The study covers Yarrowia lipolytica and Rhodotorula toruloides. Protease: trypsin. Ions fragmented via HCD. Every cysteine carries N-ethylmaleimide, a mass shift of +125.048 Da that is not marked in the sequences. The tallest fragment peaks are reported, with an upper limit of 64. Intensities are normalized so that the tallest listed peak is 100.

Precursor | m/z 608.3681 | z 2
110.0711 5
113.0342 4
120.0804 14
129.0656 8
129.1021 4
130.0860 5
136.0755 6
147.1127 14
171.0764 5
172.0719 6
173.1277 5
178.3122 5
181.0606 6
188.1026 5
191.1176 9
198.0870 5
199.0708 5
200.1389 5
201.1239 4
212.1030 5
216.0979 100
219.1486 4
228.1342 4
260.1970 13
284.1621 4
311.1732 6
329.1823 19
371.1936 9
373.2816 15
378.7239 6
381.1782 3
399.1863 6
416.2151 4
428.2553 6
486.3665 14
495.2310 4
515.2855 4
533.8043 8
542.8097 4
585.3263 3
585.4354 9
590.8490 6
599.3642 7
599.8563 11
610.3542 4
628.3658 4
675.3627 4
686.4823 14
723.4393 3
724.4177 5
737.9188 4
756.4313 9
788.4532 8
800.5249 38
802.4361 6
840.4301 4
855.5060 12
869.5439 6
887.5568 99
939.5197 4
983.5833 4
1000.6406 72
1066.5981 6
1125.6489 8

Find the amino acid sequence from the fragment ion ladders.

For the precursor at m/z 608.3681 in charge state 2+, the neutral mass is 1214.722 Da.

Start at 19.018 (water plus a proton) and follow the y series from the C-terminus:
y1 147.1127: +128.0949 = K
y2 260.1970: +113.0843 = L/I
y3 373.2816: +113.0846 = L/I
y4 486.3665: +113.0849 = L/I
y5 585.4354: +99.0689 = V
y6 686.4823: +101.0469 = T
y7 800.5249: +114.0426 = N
y8 887.5568: +87.0319 = S
y9 1000.6406: +113.0838 = L/I
From the last y ion to the whole peptide (MH+): 215.09 = maybe N + T, or Q + S; order not shown

b-ion ladder, read starting at the N-terminus, from a single proton (1.007):
b2 216.0979: +215.0906 = maybe N + T, or Q + S; order not shown
b3 329.1823: +113.0844 = L/I
b4 416.2151: +87.0328 = S

Partial sequence: {215.0906}LSNTVLLLK. L is written for L/I.

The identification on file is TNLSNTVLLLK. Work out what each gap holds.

215.0906 Da is TN, whose residues add up to 215.091.
Calculated mass 1214.723 Da; observed 1214.722 Da.

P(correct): 99%
Fragment assignments:
129.1021 → y1-H2O
130.0860 → y1-NH3
147.1127 → y1
173.1277 → LS-CO internal
188.1026 → a2
198.0870 → b2-H2O
199.0708 → b2-NH3
200.1389 → NL-CO internal
201.1239 → LS internal
216.0979 → b2
228.1342 → NL internal
260.1970 → y2
311.1732 → b3-H2O
329.1823 → b3
373.2816 → y3
399.1863 → b4-NH3
416.2151 → b4
486.3665 → y4
585.4354 → y5
599.3642 → parent-H2O(2+)
599.8563 → parent-NH3(2+)
686.4823 → y6
800.5249 → y7
869.5439 → y8-H2O
887.5568 → y8
939.5197 → b9-NH3
1000.6406 → y9